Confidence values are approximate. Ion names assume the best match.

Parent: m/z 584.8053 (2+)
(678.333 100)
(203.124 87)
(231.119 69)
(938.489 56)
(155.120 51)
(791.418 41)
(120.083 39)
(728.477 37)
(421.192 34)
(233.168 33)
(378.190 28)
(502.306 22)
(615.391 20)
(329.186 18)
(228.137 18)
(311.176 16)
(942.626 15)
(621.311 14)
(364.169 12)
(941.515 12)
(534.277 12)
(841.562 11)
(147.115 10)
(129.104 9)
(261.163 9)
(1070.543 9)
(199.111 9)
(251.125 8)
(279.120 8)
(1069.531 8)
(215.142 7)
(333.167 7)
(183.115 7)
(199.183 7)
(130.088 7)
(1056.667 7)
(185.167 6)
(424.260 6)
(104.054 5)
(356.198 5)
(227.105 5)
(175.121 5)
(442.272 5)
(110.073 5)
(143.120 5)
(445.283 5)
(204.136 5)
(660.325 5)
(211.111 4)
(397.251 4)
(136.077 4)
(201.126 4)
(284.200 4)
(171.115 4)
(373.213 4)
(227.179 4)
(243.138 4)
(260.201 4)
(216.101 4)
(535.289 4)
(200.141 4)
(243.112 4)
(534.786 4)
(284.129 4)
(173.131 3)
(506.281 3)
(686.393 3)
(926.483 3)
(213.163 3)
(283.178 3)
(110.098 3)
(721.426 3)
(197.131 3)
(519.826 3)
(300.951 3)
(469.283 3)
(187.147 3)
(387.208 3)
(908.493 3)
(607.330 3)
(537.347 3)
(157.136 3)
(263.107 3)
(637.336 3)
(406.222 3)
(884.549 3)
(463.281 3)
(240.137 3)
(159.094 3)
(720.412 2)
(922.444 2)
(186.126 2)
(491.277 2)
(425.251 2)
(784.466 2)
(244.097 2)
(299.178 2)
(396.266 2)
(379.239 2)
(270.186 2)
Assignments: 147.12 [y1], 204.14 [y2], 364.17 [y3], 421.19 [y4], 534.28 [y5], 621.31 [y6], 678.33 [y7], 791.42 [y8], 938.49 [y9], 1069.53 [y10], 231.12 [b2], 378.19 [b3], 491.28 [b4], 129.10 [y1-H2O], 130.09 [y1-NH3], 186.13 [y2-H2O], 660.33 [y7-H2O], 387.21 [y8-H2O++], 203.12 [a2], 463.28 [a4], 143.12 [internal IG-CO], 171.12 [internal IG], 173.13 [internal SI-CO], 183.12 [internal SI-H2O], 201.13 [internal SI], 233.17 [internal FI-CO], 251.13 [internal MF-CO], 261.16 [internal FI], 279.12 [internal MF], 104.05 [Imm-M], 120.08 [Imm-F], 1070.54 [y10 iso1]
Rank 1: VMFIGSIGC(+57.02)GK [0.99]
Modifications: carbamidomethylation on C9 | Molecular formula: C51H85N13O14S2 | Intensity explained: 59% | Bond coverage: 10 of 10 | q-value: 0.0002 | From protein: EutP/PduV family microcompartment system protein (RAK27_04020, A0AAW9K303) | Protein positions: 4-14 | Species: Carnobacterium maltaromaticum
Probably mixed in: INTILIGGQLK/2 at m/z 585.37, with 228.14 [b2], 260.20 [y2], 329.19 [b3], 442.27 [b4], 445.28 [y4], 502.31 [y5], 615.39 [y6], 728.48 [y7], 841.56 [y8]

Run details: Conditions of this sample: material: bacterial cells; medium: meat simulation medium; time: exponential growth phase. Digest: trypsin. Tandem mass spectra were obtained on Q Exactive HF-X by means of HCD fragmentation.